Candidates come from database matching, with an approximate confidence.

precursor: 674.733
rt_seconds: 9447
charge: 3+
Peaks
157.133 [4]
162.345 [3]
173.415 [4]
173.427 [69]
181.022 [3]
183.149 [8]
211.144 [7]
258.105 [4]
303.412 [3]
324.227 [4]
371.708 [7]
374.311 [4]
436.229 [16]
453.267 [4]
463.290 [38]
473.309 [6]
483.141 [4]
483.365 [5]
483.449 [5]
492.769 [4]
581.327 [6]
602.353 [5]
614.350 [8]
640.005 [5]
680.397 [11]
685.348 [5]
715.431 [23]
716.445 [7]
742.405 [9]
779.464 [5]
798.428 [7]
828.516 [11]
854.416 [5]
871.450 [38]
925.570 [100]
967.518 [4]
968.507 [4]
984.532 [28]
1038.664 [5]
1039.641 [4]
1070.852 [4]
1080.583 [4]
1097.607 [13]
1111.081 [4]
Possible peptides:
1. K[Carboxymethyl]ISNIQELLPLLEQVVK (0.70)
Explained peaks: internal LP-CO at 183.15, internal LP at 211.14, internal LLP at 324.23, b(6)++ at 371.71, b(7)++ at 436.23, internal ELLP at 453.27, y(8)++ at 463.29, y(4) at 473.31, b(8)++ at 492.77, internal PLLEQ at 581.33, y(5) at 602.35, b(5) at 614.35, internal PLLEQV at 680.40, y(6) at 715.43, b(6) at 742.41, y(7) at 828.52, b(7)-NH3 at 854.42, b(7) at 871.45, y(8) at 925.57, b(8)-NH3 at 967.52, b(8) at 984.53, y(9) at 1038.66, b(9)-NH3 at 1080.58, b(9) at 1097.61

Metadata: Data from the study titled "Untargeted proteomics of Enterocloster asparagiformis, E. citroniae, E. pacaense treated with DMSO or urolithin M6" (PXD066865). Experimental condition: material: cell lysate; treatment: vehicle (DMSO); time: 4 h. The protease here was trypsin. Analysis was carried out on Orbitrap Fusion.